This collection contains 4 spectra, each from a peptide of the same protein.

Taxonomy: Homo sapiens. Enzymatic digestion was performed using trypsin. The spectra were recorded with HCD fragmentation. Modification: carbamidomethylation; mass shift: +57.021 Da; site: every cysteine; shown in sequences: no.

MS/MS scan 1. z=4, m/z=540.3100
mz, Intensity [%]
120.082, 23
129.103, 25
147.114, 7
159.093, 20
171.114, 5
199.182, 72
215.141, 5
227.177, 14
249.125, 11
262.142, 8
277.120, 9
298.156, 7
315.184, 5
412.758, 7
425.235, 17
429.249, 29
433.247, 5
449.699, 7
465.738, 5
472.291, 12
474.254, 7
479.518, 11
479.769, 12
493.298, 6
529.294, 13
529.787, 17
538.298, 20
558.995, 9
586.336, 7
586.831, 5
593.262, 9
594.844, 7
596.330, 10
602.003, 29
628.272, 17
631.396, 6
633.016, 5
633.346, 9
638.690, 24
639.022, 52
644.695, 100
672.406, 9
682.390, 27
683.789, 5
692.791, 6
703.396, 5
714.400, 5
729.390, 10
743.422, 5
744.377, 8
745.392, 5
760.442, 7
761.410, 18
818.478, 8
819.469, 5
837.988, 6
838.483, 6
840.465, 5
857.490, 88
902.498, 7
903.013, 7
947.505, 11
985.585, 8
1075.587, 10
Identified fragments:
147.114,y(1)
631.396,y(5)
760.442,y(6)
857.490,y(7)
429.249,y(7)++
985.585,y(8)
493.298,y(8)++
586.336,y(9)++
703.396,y(11)++
837.988,y(13)++
558.995,y(13)+++
602.003,y(14)+++
644.695,y(15)+++
682.390,y(16)+++
227.177,b(2)
129.103,y(1)-H2O
840.465,y(7)-NH3
199.182,a(2)
315.184,internal-WK
159.093,imm. W
838.483,y(13)++ 13C
Best hit: LIQELRPHWKPEQVRTK
Match confidence: strong, 90%

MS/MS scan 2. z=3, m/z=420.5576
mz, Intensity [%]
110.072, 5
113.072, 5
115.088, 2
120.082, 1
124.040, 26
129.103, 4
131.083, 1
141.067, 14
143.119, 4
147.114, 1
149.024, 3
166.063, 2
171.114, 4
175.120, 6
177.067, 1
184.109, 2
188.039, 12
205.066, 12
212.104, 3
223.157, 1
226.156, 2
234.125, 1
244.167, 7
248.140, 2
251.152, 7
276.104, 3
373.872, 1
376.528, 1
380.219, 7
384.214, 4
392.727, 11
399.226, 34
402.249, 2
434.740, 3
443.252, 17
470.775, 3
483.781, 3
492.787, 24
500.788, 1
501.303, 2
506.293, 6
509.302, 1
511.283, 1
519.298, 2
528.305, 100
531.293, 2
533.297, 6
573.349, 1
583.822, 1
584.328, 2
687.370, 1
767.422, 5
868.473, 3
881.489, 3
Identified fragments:
175.120,y(1)
402.249,y(3)
531.293,y(4)
392.727,y(6)++
443.252,y(7)++
492.787,y(8)++
528.305,y(9)++
205.066,b(2)
276.104,b(3)
767.422,y(6)-NH3
384.214,y(6)-NH3++
868.473,y(7)-NH3
434.740,y(7)-NH3++
483.781,y(8)-H2O++
519.298,y(9)-H2O++
141.067,b(2)-CH4SO
212.104,b(3)-CH4SO
399.226,p-CH4SO+++
143.119,internal-AV-CO
171.114,internal-AV
Best hit: GM[Oxidation]AVTPREVQR
Match confidence: very strong, 99%

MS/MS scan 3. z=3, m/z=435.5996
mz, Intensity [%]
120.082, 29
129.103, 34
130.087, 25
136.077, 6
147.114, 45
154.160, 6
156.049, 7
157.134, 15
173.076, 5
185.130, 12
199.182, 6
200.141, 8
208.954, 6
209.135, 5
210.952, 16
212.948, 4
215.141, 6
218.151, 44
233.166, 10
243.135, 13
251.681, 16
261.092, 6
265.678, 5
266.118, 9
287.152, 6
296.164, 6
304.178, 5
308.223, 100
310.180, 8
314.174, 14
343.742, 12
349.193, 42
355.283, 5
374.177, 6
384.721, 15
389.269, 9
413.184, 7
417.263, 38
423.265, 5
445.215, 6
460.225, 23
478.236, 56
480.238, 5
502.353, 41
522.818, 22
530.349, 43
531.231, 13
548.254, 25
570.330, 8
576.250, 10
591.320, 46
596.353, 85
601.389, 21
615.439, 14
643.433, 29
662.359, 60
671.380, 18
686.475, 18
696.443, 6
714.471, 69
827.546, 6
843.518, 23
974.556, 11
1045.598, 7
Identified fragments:
147.114,y(1)
218.151,y(2)
349.193,y(3)
478.236,y(4)
591.320,y(5)
296.164,y(5)++
662.359,y(6)
522.818,y(9)++
596.353,y(10)++
417.263,b(3)
209.135,b(3)++
530.349,b(4)
265.678,b(4)++
643.433,b(5)
714.471,b(6)
129.103,y(1)-H2O
130.087,y(1)-NH3
200.141,y(2)-H2O
460.225,y(4)-H2O
233.166,a(2)
389.269,a(3)
502.353,a(4)
615.439,a(5)
686.475,a(6)
157.134,internal-IA-CO
185.130,internal-IA
215.141,internal-LE-CO
243.135,internal-LE
261.092,internal-EM
304.178,internal-FR
314.174,internal-ALE
374.177,internal-LEM
445.215,internal-ALEM
120.082,imm. F
Best hit: LFRLIALEMAK
Match confidence: very strong, 99%

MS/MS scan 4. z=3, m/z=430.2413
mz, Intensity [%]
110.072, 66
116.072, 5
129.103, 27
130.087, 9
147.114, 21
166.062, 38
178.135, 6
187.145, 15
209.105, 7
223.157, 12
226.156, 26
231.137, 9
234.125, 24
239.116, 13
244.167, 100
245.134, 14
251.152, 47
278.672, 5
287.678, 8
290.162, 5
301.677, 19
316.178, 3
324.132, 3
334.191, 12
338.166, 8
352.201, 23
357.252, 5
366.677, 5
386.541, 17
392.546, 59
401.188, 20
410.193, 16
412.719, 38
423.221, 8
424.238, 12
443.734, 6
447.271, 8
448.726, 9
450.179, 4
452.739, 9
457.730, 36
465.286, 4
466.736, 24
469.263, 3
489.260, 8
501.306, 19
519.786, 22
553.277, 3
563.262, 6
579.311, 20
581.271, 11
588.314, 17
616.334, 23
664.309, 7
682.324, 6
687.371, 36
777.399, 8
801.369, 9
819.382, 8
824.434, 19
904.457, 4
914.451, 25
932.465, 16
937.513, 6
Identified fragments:
147.114,y(1)
244.167,y(2)
357.252,y(3)
501.306,y(5)
616.334,y(6)
687.371,y(7)
824.434,y(8)
412.719,y(8)++
937.513,y(9)
469.263,y(9)++
519.786,y(10)++
588.314,y(11)++
392.546,y(11)+++
251.152,b(2)
352.201,b(3)
465.286,b(4)
301.677,b(5)++
423.221,b(8)++
932.465,b(9)
466.736,b(9)++
129.103,y(1)-H2O
130.087,y(1)-NH3
226.156,y(2)-H2O
579.311,y(11)-H2O++
334.191,b(3)-H2O
447.271,b(4)-H2O
914.451,b(9)-H2O
457.730,b(9)-H2O++
223.157,a(2)
424.238,p-H2O+++
209.105,internal-HA
239.116,internal-HT
324.132,internal-HAN[Deamidated]
489.260,internal-HTIH
110.072,imm. H
Best hit: IHTIHAN[Deamidated]GSLPK
Match confidence: very strong, 99%

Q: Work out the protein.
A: Ethanolamine kinase 2 (ETNK2, Q9NVF9).

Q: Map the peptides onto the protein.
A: LIQELRPHWKPEQVRTK (70-86), LFRLIALEMAK (171-181), IHTIHANGSLPK (182-193), GMAVTPREVQR (318-328).

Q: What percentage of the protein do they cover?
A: Covered residues: 51/386 (13%).